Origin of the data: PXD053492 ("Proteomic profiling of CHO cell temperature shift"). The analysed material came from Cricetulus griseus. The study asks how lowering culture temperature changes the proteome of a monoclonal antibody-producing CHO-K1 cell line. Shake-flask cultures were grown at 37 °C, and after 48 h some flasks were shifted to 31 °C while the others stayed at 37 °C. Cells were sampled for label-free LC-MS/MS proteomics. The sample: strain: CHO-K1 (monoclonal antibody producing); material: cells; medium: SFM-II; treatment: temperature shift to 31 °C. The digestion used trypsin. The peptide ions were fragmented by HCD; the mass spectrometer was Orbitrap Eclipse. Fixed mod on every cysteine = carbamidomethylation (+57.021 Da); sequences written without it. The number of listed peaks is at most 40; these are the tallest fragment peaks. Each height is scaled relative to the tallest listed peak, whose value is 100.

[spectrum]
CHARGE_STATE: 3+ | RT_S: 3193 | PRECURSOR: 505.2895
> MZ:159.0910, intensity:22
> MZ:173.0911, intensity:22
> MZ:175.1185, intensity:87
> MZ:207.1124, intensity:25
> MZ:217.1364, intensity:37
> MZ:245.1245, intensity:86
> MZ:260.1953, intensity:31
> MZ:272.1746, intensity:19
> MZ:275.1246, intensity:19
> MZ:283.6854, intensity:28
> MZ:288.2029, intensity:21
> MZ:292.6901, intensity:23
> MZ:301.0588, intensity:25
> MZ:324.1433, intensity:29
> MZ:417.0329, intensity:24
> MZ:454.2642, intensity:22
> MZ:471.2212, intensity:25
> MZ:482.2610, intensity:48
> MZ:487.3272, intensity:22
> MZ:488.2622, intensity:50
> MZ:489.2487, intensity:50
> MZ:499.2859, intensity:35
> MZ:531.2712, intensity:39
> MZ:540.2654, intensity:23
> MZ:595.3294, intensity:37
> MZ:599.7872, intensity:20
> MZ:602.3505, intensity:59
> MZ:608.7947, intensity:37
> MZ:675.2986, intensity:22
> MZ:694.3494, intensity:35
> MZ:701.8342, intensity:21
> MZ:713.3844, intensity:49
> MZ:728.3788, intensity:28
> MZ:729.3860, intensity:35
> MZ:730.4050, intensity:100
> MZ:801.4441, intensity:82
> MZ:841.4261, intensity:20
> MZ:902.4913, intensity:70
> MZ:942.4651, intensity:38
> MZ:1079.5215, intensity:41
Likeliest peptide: QKEIITAQDNIIK (high)
Modified residues: none; Formula: C66H116N18O22; Calculated monoisotopic mass: 1512.8512 Da; Error: -3.0 ppm; Intensity explained: 35%; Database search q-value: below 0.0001; Precursor neutral mass: 1512.847 Da; Order not fixed by the main ion series: Q1-I4, N10-I11, I12-K13
Annotated peaks: 260.1953: y2 +IK, 487.3272: y4 +NI, 602.3505: y5 +D, 730.4050: y6 +Q, 801.4441: y7 +A, 902.4913: y8 +T, 499.2859: b4, 713.3844: y6-NH3, 482.2610: b4-NH3, 471.2212: internal QDNI